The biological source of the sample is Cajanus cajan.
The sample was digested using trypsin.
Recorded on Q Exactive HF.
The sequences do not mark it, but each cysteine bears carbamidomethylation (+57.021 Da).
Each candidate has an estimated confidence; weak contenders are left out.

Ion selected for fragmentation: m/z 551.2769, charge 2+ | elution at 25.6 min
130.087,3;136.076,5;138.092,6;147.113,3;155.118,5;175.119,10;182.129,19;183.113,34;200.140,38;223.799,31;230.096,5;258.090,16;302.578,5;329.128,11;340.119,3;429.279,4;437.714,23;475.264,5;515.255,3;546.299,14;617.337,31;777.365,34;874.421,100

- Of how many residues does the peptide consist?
  Peptide length = 10 residues.

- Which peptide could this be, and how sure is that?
  QVPCAATAQR
How sure: confident, 99%
Could also be: none

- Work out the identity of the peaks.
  {"y1": 175.12, "a2": 200.14, "int PC-CO": 230.10, "int PC": 258.09, "int PCA": 329.13, "y8^2": 437.71, "y4": 475.26, "y5": 546.30, "y6": 617.34, "y7": 777.37, "y8": 874.42}

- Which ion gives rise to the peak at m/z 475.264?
  Assignment for m/z 475.264: y4, i.e. the last 4 residues (TAQR), charge 1+.

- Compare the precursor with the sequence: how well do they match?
  Computed m/z 551.2771, giving -0.4 ppm error.

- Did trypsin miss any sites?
  No missed cleavages.